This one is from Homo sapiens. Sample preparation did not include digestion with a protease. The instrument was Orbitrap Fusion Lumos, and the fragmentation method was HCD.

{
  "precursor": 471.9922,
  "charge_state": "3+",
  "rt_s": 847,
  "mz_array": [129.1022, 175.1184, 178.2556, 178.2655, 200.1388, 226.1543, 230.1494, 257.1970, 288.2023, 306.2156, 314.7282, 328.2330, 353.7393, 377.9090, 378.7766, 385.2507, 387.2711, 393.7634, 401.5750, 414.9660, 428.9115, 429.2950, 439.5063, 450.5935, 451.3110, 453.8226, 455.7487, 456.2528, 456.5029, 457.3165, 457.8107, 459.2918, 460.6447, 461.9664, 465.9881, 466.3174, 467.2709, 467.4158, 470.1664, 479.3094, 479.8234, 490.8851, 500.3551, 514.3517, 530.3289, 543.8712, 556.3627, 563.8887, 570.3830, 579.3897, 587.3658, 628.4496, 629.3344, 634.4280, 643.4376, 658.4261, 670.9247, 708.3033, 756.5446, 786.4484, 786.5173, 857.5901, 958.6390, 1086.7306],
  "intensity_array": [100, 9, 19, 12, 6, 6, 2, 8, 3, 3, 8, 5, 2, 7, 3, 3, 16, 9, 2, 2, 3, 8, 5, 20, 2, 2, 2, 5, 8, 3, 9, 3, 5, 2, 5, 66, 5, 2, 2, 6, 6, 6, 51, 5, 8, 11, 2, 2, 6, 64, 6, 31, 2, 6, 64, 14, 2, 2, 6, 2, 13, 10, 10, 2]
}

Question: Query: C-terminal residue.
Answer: R, arginine.

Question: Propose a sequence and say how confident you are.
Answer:
  KKAKTTKKIVLR (firm, 99%)

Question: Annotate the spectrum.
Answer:
mz,ion
129.1022,b2²⁺
175.1184,y1
200.1388,internal-KA
230.1494,internal-KT
257.1970,b2
288.2023,y2
306.2156,y5-NH3²⁺
314.7282,y5²⁺
328.2330,b3
378.7766,y6²⁺
385.2507,b7-NH3²⁺
387.2711,y3
393.7634,b7²⁺
429.2950,y7²⁺
457.8107,b8²⁺
459.2918,internal-KTTK
465.9881,precursor-H2O³⁺
466.3174,precursor-NH3³⁺
479.8234,y8²⁺
500.3551,y4
514.3517,b9²⁺
543.8712,y9²⁺
563.8887,b10²⁺
570.3830,y10-H2O²⁺
579.3897,y10²⁺
628.4496,y5
634.4280,y11-H2O²⁺
643.4376,y11²⁺
658.4261,b6
756.5446,y6
786.5173,b7
857.5901,y7
958.6390,y8
1086.7306,y9

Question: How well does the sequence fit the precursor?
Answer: -0.5 ppm, based on a calculated m/z of 471.9924.